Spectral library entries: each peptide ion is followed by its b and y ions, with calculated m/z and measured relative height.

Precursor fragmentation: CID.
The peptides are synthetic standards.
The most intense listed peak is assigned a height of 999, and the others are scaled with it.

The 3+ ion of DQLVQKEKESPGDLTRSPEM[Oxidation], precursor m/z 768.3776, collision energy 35
244.093	346	b2
295.096	16	y2
318.145	2	y5^2
356.703	27	b6^2
357.177	474	b3
368.668	10	y6^2
392.149	129	y3
421.224	14	b7^2
425.210	7	y7^2
456.245	165	b4
479.181	106	y4
482.724	6	y8^2
485.272	46	b8^2
511.235	11	y9^2
549.793	166	b9^2
559.761	470	y10^2
584.304	133	b5
593.309	213	b10^2
603.277	218	y11^2
635.282	190	y5
641.836	69	b11^2
667.798	33	y12^2
670.346	102	b12^2
712.399	137	b6
727.860	477	b13^2
731.846	218	y13^2
736.329	662	y6
784.402	104	b14^2
796.367	191	y14^2
834.926	60	b15^2
841.441	143	b7
849.413	728	y7
860.415	417	y15^2
912.976	240	b16^2
924.444	557	y16^2
956.492	289	b17^2
964.440	284	y8
969.536	82	b8
973.978	999	y17^2
1005.019	45	b18^2
1021.462	375	y9
1030.520	522	y18^2
1069.540	549	b19^2
1094.549	18	y19^2
1098.579	157	b9
1118.515	612	y10
1185.611	351	b10
1205.547	179	y11
1282.664	3	b11
1334.589	60	y12
1339.685	4	b12
1454.712	8	b13
1462.684	9	y13
1567.796	1	b14
1591.727	6	y14
1668.844	1	b15
1719.822	1	y15

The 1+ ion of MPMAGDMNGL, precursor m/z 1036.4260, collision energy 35
303.166	5	y3
360.141	40	b3
431.178	82	b4
434.207	27	y4
488.200	60	b5
549.234	48	y5
603.227	455	b6
606.255	124	y6
677.292	242	y7
734.267	263	b7
808.333	159	y8
848.310	437	b8
905.331	999	b9
905.386	999	y9

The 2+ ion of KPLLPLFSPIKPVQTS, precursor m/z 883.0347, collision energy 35
335.156	50	y3
339.239	83	b3
434.225	80	y4
435.258	42	y8^2
452.323	397	b4
497.310	4	b9^2
531.277	290	y5
549.376	48	b5
552.308	16	y10^2
657.377	26	y12^2
659.372	163	y6
662.460	103	b6
666.426	86	b12^2
713.919	58	y13^2
715.960	147	b13^2
770.461	70	y14^2
772.456	174	y7
779.990	447	b14^2
809.528	320	b7
818.987	184	y15^2
830.513	664	b15^2
869.509	188	y8
896.560	268	b8
956.541	208	y9
993.613	62	b9
1103.609	117	y10
1106.697	258	b10
1216.694	174	y11
1234.792	714	b11
1313.746	999	y12
1331.845	29	b12
1426.830	121	y13
1430.913	107	b13
1539.915	54	y14
1558.972	3	b14
1636.967	23	y15